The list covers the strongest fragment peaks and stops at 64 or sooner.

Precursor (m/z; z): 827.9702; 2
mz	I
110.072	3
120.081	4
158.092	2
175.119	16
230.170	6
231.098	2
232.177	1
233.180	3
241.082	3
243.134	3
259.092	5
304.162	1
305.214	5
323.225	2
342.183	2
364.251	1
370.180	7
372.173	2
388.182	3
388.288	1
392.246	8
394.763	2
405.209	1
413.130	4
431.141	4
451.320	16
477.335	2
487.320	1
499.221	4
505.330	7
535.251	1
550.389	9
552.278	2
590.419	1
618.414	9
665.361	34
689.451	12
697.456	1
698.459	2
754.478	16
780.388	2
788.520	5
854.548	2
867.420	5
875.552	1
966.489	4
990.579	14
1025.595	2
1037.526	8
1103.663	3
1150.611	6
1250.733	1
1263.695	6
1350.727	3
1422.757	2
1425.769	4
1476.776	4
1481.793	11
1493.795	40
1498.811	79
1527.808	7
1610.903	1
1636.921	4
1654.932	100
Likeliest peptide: [+304.2071]-SLLAVSDLFTER
Posterior probability: 99%
Chemical formula: C68[13C]7H124N16[15N]2O23 | Share of listed intensity explained: 50% | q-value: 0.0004 | Protein: Huntingtin (HTT, A0A9F5J5A1) | Protein positions: 2576-2587
Annotated peaks: 120.08 F immonium | 158.09 y1-NH3 | 175.12 y1 | 304.16 y2 | 305.21 cleaved tag | 364.25 a1 | 388.18 y3-NH3 | 392.25 b1 | 405.21 y3 | 477.34 a2 | 487.32 b2-H2O | 505.33 b2 | 535.25 y4-NH3 | 552.28 y4 | 590.42 a3 | 618.41 b3 | 665.36 y5 | 689.45 b4 | 780.39 y6 | 788.52 b5 | 867.42 y7 | 875.55 b6 | 966.49 y8 | 990.58 b7 | 1037.53 y9 | 1103.66 b8 | 1150.61 y10 | 1250.73 b9 | 1263.70 y11 | 1654.93 precursor

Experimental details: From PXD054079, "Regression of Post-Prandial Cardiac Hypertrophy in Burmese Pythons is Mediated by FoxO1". The biological material was derived from Python bivittatus. Conditions of this sample: material: heart ventricle tissue; mixed: pooled feeding timepoints (TMT multiplex). Peptides were generated by digestion with trypsin. What were the spectra measured on? Q Exactive HF-X. Where isotope peaks gave a fragment's charge, it was converted to its singly charged m/z.